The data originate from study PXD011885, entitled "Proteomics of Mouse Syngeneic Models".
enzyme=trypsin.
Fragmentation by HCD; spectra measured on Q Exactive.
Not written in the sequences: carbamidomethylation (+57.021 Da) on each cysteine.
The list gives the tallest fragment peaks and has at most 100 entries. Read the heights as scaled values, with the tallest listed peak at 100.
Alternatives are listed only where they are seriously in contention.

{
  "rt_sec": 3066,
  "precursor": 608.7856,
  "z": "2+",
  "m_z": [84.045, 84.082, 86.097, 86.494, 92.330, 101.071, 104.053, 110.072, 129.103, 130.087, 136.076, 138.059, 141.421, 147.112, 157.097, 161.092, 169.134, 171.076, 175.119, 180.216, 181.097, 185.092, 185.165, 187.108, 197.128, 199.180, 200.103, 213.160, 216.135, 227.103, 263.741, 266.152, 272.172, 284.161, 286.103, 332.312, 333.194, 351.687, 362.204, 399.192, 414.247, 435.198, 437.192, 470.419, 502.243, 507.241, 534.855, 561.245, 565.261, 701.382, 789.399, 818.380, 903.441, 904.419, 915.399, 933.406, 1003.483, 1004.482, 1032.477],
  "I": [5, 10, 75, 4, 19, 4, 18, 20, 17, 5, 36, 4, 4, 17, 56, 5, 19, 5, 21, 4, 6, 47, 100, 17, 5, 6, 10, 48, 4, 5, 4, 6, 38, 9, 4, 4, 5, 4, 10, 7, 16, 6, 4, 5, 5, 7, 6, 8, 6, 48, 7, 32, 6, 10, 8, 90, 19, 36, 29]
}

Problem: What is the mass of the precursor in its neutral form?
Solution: 1215.557 Da, calculated as (m/z − 1.00728) × 2.

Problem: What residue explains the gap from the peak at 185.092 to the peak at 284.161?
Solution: For a gap of 99.069, the match is valine (V), with residue mass 99.068.

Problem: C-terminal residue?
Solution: Arginine [R].

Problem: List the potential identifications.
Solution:
* SPVN(+0.98)GSLCEPR (very strong, 99%)

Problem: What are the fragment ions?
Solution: 84.045 (imm. E-H2O), 86.097 (imm. L/I), 157.097 (a2), 169.134 (int(PV-CO)), 175.119 (y1), 185.092 (b2), 197.128 (int(PV)), 227.103 (int(EP)), 266.152 (b3-H2O), 272.172 (y2), 284.161 (b3), 561.245 (y4), 818.380 (y7), 915.399 (y8-H2O), 933.406 (y8), 1032.477 (y9)